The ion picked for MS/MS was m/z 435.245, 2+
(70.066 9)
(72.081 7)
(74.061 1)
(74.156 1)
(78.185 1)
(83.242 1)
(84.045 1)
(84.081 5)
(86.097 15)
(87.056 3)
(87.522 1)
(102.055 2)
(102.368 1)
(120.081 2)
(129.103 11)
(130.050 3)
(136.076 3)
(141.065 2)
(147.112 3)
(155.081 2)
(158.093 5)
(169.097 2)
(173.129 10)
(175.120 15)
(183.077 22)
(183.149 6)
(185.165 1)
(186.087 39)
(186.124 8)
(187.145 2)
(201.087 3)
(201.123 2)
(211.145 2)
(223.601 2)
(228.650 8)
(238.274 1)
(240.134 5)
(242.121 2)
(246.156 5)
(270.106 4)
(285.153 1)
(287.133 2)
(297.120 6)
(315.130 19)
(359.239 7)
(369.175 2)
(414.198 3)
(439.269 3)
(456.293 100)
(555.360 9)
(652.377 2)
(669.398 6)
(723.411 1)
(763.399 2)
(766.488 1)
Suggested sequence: (ac)-SANVPIAR
Conf.: 99%
Other candidates: -
Chemical formula: C37H64N12O12
Monoisotopic mass: 868.4767 Da
Cleavages seen: 7 of 7
Precursor neutral mass: 868.475 Da
Stretches of unproven order: none
Fragment matches:
- 70.066: imm(P)
- 72.081: imm(V)
- 86.097: imm(L/I)
- 87.056: imm(N)
- 102.055: a1
- 130.050: b1
- 158.093: y1-NH3
- 175.120: y1
- 183.077: b2-H2O
- 183.149: PI-CO internal
- 186.087: AN internal
- 201.087: b2
- 211.145: PI internal
- 228.650: y4 2+
- 246.156: y2
- 287.133: a3
- 297.120: b3-H2O
- 315.130: b3
- 359.239: y3
- 414.198: b4
- 439.269: y4-NH3
- 456.293: y4
- 555.360: y5
- 652.377: y6-NH3
- 669.398: y6
- 723.411: y7-NH3

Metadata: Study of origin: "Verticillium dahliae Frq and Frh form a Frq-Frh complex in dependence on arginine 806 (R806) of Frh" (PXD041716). Sampled organism(s): Verticillium dahliae JR2. The sample: strain: JR2; material: mycelium; medium: simulated xylem medium; time: 2 days; extract: GFP pull-down eluate. Protease used: trypsin. Acquisition instrument: Q Exactive HF. Where isotope peaks gave a fragment's charge, it was converted to its singly charged m/z.